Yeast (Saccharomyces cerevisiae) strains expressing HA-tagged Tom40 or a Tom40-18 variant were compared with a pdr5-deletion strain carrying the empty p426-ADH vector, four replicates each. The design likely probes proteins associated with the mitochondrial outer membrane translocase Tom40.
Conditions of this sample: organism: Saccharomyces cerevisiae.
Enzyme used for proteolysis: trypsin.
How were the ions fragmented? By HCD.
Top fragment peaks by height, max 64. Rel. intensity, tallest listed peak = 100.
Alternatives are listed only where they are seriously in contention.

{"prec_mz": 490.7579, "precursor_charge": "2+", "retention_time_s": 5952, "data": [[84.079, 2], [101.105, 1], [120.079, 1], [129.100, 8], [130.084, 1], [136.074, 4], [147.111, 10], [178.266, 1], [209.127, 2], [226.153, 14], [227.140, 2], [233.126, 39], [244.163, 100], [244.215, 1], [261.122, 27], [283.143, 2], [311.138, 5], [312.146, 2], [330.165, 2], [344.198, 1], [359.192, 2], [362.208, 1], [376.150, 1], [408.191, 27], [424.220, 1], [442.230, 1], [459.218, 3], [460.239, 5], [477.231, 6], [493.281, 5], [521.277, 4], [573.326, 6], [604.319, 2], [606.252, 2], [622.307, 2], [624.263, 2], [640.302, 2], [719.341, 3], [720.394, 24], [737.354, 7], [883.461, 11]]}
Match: PYFITDPK - firm
Modified residues: none; Theoretical neutral mass: 979.5015 Da; Error: -0.2 ppm; Explained intensity: 91%; Measured neutral mass: 979.501 Da; Specificity: one end was not made by the enzyme; Order not shown by the fragments: none
Annotated peaks: 244.163 = y(2), 233.126 = a(2), 408.191 = b(3), 261.122 = b(2), 720.394 = y(6), 226.153 = y(2)-H2O, 883.461 = y(7), 147.111 = y(1), 737.354 = b(6), 477.231 = int. FITD, 573.326 = y(5), 460.239 = y(4), 493.281 = a(4), 311.138 = int. YF, 521.277 = b(4), 136.074 = imm. Y, 719.341 = b(6)-H2O, 359.192 = y(3), 330.165 = int. ITD, 604.319 = b(5)-H2O, 283.143 = int. YF-CO, 227.140 = y(2)-NH3, 120.079 = imm. F, 130.084 = y(1)-NH3, 362.208 = int. FIT, 344.198 = int. FIT-H2O, 424.220 = int. YFI, 442.230 = y(7)²⁺